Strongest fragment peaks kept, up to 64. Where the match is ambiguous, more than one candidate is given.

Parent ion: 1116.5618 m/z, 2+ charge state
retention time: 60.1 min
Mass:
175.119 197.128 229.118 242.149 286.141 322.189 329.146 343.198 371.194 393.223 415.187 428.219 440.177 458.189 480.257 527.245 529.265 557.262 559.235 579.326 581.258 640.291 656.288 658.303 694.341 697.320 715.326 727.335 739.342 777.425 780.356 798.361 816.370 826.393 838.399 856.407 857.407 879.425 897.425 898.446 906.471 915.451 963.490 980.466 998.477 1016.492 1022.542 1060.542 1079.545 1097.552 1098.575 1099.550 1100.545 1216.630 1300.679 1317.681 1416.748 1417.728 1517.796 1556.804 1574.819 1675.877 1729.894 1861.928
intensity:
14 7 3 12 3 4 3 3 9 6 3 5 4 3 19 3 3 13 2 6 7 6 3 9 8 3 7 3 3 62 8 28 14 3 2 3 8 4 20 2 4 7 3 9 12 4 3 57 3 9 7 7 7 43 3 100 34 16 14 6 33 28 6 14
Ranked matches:
  AAVEGETGTVTVGPGEPTVSAFR | 0.99
PTMs: none; Molecular formula: C96H154N26O35; Intensity explained: 83%; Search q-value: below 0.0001; Protein match: Uncharacterized protein (MXAN_1099, Q1DDB4); Location: 288-310; Measured neutral mass: 2231.109 Da; Order not shown by the fragments: A1-V3, V12-G13, P17-T18
Labelled peaks: y1 175.119; y2 322.189; y3 393.223; y4 480.257; y5 579.326; y7 777.425; y8 906.471; y9 963.490; y10 1060.542; y12 1216.630; y13 1317.681; y14 1416.748; y15 1517.796; y16 1574.819; y17 1675.877; y19 1861.928; b3 242.149; b4 371.194; b5 428.219; b6 557.262; b7 658.303; b8 715.326; b9 816.370; b10 915.451; b11 1016.492; y11-H2O 1099.550; y11-NH3 1100.545; y16-H2O 1556.804; b7-H2O 640.291; b8-H2O 697.320; b9-H2O 798.361; b10-H2O 897.425; b11-H2O 998.477; b12-H2O 1097.552; a4 343.198; a6 529.265; int VE 229.118; int VEG 286.141

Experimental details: The biological source of the sample is Myxococcus xanthus DK 1622. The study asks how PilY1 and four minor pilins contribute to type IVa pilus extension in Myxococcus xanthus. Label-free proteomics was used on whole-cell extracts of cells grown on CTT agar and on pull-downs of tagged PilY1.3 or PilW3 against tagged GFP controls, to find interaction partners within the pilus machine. Sample conditions: strain: DK1622 derivative. Protease for the digest: trypsin. The data come from Q Exactive.